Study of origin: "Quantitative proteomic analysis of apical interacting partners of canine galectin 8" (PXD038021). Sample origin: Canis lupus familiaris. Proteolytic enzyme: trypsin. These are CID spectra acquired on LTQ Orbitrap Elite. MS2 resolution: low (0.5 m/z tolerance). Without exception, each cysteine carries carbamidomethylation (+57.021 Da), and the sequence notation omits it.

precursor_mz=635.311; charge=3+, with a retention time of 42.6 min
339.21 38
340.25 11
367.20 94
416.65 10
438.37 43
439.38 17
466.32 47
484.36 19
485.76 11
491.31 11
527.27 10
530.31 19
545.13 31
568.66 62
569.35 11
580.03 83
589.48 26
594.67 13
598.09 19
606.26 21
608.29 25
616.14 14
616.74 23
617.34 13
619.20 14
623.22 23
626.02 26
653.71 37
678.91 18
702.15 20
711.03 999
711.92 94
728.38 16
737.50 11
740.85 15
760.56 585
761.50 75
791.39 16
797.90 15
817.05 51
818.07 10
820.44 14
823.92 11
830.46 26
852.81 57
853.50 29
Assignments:
ion	m/z
b4-H2O	367.20
b5-H2O	466.32
y10++	580.03
y12++	711.03
y13++	760.56
y14++	817.05
y7	830.46
Sequences that fit:
- EAALVDM[Oxidation]VNDGVEDVRR: confident
PTMs: oxidation on M7; Calculated monoisotopic mass: 1902.9105 Da; Share of listed intensity explained: 66%; Cleavages seen: 5 of 16; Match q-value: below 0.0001; Residues the ladder does not order: E1-A3, D6-M7, V8-D10, G11-R17